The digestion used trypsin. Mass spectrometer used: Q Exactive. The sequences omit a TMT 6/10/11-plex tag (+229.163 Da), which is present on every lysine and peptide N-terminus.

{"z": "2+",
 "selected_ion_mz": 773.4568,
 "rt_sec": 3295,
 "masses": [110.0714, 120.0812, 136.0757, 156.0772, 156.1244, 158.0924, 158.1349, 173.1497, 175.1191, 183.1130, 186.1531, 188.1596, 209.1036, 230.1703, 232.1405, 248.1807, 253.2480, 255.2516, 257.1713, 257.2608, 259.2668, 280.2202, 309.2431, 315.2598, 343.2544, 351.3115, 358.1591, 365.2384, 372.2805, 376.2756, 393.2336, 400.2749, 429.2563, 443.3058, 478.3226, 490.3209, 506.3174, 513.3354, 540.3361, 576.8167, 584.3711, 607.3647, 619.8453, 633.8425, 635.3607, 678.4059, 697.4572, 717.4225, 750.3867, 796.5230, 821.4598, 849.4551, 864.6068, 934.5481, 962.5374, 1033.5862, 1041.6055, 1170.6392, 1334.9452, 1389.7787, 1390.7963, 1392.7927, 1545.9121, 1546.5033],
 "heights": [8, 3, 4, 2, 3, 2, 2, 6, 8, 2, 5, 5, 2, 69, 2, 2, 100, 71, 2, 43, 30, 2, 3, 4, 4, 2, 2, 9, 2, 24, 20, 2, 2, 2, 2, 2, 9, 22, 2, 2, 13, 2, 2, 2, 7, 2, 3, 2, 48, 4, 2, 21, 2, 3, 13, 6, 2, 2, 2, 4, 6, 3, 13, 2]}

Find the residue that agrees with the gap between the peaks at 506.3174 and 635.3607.
The gap equals 129.0433 and corresponds to glutamate (E), which has a residue mass of 129.0426.

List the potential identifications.
1) YLEDVLAHK [confident]

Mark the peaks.
mz,ion
230.1703,whole tag
750.3867,b4
376.2756,y1
513.3354,y2
849.4551,b5
393.2336,b1
1545.9121,parent
584.3711,y3
962.5374,b6
506.3174,b2
365.2384,a1
110.0714,imm. H
635.3607,b3
136.0757,imm. Y
796.5230,y5
697.4572,y4
934.5481,a6
478.3226,a2
358.1591,internal LED
1170.6392,b8
821.4598,a5
576.8167,b8-H2O²⁺
607.3647,a3